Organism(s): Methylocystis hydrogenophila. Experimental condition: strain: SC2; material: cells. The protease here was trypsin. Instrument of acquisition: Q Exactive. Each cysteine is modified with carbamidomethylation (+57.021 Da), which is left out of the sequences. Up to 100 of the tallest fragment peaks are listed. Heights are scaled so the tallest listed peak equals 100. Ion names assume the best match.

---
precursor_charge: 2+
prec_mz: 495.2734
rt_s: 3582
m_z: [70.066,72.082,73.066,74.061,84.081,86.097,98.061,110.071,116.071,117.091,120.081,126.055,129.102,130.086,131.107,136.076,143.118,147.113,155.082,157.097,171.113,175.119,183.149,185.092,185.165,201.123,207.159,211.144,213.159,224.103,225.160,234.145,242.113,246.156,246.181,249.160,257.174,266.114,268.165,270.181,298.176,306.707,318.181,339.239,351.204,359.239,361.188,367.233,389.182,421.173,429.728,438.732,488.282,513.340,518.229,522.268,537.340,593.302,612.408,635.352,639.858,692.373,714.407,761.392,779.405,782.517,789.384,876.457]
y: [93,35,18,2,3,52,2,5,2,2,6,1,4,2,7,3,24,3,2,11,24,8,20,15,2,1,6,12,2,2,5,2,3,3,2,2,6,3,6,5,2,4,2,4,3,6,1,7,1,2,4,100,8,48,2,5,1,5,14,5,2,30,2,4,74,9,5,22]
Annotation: 175.119 [y1 +R]; 246.156 [y2 +A]; 359.239 [y3 +I]; 488.282 [y4 +E]; 635.352 [y5 +F]; 318.181 [y5^2]; 692.373 [y6 +G]; 779.405 [y7 +S]; 876.457 [y8 +P]; 438.732 [y8^2]; 211.144 [b2 +LP]; 298.176 [b3 +S]; 761.392 [y7-H2O]; 429.728 [y8-H2O^2]; 183.149 [a2]; 270.181 [a3]; 157.097 [internal-PS-CO]; 185.092 [internal-PS]; 224.103 [internal-PSG-H2O]; 242.113 [internal-PSG]; 389.182 [internal-PSGF]; 421.173 [internal-SGFE]; 70.066 [imm P]; 86.097 [imm L/I]; 120.081 [imm F]
What it could be:
1. LPSGFEIAR: almost certain, 99%
Mods: none
Elemental formula: C45H72N12O13
Monoisotopic mass: 988.5342 Da
Precursor mass error: -2.0 ppm
Share of listed intensity explained: 63%
Bond coverage: 8 of 8
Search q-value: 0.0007
Neutral mass: 988.532 Da
Order not fixed by the main ion series: none